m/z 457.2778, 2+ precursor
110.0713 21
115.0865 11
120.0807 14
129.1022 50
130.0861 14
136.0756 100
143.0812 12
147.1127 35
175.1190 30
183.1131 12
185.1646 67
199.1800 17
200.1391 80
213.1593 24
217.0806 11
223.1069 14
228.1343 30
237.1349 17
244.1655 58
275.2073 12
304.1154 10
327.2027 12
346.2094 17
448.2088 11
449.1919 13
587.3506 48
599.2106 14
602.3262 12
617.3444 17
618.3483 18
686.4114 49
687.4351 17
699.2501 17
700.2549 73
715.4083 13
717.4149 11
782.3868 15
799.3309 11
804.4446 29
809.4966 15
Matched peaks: 129.1022 is y1-18, 130.0861 is y1-17, 147.1127 is y1, 200.1391 is a2, 228.1343 is b2, 327.2027 is b3, 346.2094 is y3, 587.3506 is y5
Ranking:
- NLVLQAQK [90%]
PTMs: none; Bonds covered: 4 of 7; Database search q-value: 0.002; Residues whose order the peaks leave open: N1-L2, L4-Q5, A6-Q7

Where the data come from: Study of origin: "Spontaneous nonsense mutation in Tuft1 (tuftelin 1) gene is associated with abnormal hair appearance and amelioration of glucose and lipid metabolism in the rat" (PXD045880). The sample analysed here came from Rattus norvegicus. Sample details: strain: BXH6 recombinant inbred; material: liver; genotype: Tuft1 nonsense mutant. Digested with trypsin. Run on Orbitrap Exploris 480, fragmented with HCD.